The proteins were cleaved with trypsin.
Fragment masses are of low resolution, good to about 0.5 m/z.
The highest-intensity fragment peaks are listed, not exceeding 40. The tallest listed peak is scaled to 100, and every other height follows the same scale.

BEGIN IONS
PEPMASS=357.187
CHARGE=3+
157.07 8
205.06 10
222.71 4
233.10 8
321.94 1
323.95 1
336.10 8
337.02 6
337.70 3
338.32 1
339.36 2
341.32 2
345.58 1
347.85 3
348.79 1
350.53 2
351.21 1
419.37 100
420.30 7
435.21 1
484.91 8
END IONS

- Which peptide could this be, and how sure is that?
  TMYTEIRR
Certainty: confident

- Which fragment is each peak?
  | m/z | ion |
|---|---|
| 222.71 | y(3)^2 |
| 337.70 | y(5)^2 |
| 419.37 | y(6)^2 |
| 484.91 | y(7)^2 |
| 233.10 | b(2) |
| 157.07 | y(1)-H2O |
| 205.06 | a(2) |